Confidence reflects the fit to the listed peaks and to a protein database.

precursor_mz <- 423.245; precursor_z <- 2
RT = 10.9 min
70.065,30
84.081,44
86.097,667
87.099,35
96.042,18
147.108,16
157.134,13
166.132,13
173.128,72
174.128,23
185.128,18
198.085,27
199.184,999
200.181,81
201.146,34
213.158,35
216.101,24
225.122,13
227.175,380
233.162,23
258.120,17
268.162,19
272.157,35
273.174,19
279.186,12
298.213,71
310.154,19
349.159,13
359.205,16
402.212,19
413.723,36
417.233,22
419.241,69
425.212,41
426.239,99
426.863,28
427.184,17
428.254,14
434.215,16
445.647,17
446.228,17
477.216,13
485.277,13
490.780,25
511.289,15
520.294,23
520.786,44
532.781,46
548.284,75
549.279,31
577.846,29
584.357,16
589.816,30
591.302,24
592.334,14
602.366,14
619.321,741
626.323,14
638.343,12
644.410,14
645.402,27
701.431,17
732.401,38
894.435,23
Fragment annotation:
ion	m/z
y3+	419.241
y4+	548.284
y5+	619.321
y6+	732.401
b2+	227.175
b3+	298.213
y3-NH3+	402.212
internal IA-CO	157.134
internal IA	185.128
immonium P	70.065
immonium L/I	86.097
immonium L/I M+1	87.099
Rank 1: LIAEFPR [low, 60%]

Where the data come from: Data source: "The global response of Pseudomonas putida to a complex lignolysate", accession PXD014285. Biological source: Pseudomonas putida KT2440. Conditions of this sample: strain: KT2440; material: cell pellet; time: 10 hours. Enzyme: trypsin. The spectra were recorded on 6550 iFunnel Q-TOF LC/MS.